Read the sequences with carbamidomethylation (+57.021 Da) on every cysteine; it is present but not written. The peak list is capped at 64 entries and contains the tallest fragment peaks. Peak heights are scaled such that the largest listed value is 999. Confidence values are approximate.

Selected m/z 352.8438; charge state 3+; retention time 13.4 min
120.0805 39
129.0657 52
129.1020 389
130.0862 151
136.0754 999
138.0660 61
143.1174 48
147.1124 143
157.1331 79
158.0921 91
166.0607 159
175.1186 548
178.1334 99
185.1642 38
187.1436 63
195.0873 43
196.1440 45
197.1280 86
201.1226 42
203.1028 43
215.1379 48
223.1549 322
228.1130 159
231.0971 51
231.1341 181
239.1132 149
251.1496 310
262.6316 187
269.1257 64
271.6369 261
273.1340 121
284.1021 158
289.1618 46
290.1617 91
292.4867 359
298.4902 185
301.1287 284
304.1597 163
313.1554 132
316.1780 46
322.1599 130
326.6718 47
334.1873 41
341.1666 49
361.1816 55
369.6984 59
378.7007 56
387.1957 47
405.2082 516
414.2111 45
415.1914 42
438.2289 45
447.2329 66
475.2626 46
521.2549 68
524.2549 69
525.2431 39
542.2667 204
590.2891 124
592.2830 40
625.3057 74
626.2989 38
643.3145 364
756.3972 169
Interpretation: YHLTHTER
Estimated probability: 0.99
Modifications: none
Share of listed intensity explained: 66%
Bonds covered: 7 of 7
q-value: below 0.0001
Precursor neutral mass: 1055.510 Da
Residues whose order the peaks leave open: none
Identified fragments:
imm(Y)	136.0754
y_1-NH3	158.0921
y_1	175.1186
internal-LT-CO	187.1436
internal-LT-H2O	197.1280
internal-TE-CO	203.1028
internal-LT	215.1379
internal-HL-CO	223.1549
internal-TE	231.0971
internal-TH	239.1132
internal-HL	251.1496
y_4-H2O^2	262.6316
y_4^2	271.6369
a_2	273.1340
y_7^3	298.4902
b_2	301.1287
y_2	304.1597
y_5-H2O^2	313.1554
y_5^2	322.1599
y_6-H2O^2	369.6984
y_6^2	378.7007
y_3-H2O	387.1957
y_3	405.2082
b_3	414.2111
y_7-H2O^2	438.2289
y_7^2	447.2329
y_4-H2O	524.2549
y_4-NH3	525.2431
y_4	542.2667
y_5-H2O	625.3057
y_5	643.3145
y_6	756.3972

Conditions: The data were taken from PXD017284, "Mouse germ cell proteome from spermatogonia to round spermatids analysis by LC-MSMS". The biological source of the sample is Mus musculus. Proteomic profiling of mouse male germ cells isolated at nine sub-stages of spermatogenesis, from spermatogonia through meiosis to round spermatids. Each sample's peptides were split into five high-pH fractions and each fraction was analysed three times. Protein digestion was performed with trypsin. Which instrument and fragmentation? Q Exactive HF and HCD.